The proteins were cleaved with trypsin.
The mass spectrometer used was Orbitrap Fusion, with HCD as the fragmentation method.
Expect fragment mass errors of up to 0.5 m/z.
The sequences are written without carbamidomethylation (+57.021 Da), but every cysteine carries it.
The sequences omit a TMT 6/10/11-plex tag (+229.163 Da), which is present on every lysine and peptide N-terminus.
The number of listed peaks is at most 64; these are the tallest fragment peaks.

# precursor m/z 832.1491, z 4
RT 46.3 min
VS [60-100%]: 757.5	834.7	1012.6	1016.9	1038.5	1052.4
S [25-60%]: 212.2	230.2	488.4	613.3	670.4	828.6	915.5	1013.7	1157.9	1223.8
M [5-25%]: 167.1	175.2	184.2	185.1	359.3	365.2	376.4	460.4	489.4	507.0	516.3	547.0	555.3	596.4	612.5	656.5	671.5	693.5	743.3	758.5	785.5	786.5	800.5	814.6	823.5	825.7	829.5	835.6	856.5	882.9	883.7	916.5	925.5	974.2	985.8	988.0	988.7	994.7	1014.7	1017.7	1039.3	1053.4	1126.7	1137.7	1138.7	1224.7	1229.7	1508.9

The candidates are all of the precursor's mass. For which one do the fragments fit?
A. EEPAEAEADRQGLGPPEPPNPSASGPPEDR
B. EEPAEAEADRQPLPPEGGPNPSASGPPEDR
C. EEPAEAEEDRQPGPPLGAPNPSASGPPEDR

C
Series b and y, matched ions: 20 for A, 21 for B and 26 for C.

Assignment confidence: 0.99
Marked peaks:
- b18^2, 1052.4
- y10, 1012.6
- b13^2, 834.7
- y7, 757.5
- b17^2, 1016.9
- y10 iso1, 1013.7
- b20^2, 1157.9
- b2, 488.4
- y8, 828.6
- y6, 670.4
- y9, 915.5
- y5, 613.3
- y12, 1223.8
- y10^2, 507.0
- b5, 785.5
- y1, 175.2
- b1, 359.3
- y7 iso1, 758.5
- y11, 1126.7
- y12 iso1, 1224.7
- y6 iso1, 671.5
- b10^2, 693.5
- b2 iso1, 489.4
- b9, 1229.7
- b4, 656.5
- y9 iso1, 916.5
- b6, 856.5
- b5 iso1, 786.5
- y12^2, 612.5
- y4, 516.3
- a2, 460.4
- b7, 985.8
- y8 iso1, 829.5
- b16^2, 988.0
- y5-NH3, 596.4